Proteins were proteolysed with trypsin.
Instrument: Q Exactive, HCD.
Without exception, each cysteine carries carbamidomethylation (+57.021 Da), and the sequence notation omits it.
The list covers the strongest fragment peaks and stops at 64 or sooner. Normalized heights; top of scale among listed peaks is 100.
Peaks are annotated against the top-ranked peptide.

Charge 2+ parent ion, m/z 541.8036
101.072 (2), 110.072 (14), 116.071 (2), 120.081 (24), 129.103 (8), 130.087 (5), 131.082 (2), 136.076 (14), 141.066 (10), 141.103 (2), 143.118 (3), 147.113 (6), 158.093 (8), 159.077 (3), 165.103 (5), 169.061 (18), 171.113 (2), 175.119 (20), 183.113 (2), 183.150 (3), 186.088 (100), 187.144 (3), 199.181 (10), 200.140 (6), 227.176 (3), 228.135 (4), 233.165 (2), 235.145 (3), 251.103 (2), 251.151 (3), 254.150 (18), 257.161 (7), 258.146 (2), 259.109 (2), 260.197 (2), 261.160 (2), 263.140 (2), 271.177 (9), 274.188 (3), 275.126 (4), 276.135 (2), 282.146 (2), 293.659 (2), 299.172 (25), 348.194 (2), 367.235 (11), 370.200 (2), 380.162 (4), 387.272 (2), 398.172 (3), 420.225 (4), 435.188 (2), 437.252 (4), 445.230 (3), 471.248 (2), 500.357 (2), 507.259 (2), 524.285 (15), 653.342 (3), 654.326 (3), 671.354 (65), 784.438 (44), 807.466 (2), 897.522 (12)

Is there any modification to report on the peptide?
No, nothing to report.

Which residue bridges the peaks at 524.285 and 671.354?
The difference is 147.069, which corresponds to phenylalanine (F), residue mass 147.068.

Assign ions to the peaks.
120.081 is imm F; 136.076 is imm Y; 158.093 is a2+; 169.061 is b2-NH3+; 175.119 is y1+; 186.088 is b2+; 199.181 is int II-CO; 200.140 is int NI-CO; 227.176 is int II; 228.135 is int NI; 233.165 is int IF-CO; 235.145 is int YV-CO; 251.103 is int SY; 257.161 is y2-NH3+; 261.160 is int IF; 263.140 is int YV; 271.177 is a3+; 274.188 is y2+; 282.146 is b3-NH3+; 299.172 is b3+; 348.194 is int IFS; 380.162 is int FSY-H2O; 398.172 is int FSY; 420.225 is y3-NH3+; 437.252 is y3+; 507.259 is y4-NH3+; 524.285 is y4+; 653.342 is y5-H2O+; 654.326 is y5-NH3+; 671.354 is y5+; 784.438 is y6+; 897.522 is y7+

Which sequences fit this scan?
* ANIIFSYVR: almost certain, 99%

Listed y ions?
y1, y2, y3, y4, y5, y6 and y7.

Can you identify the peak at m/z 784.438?
m/z 784.438 is y6+: the last 6 residues (IFSYVR), charge 1+.

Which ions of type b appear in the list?
b2 and b3.

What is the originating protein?
Thioredoxin domain-containing protein 16 (TXNDC16, Q9P2K2), residues 158 to 166.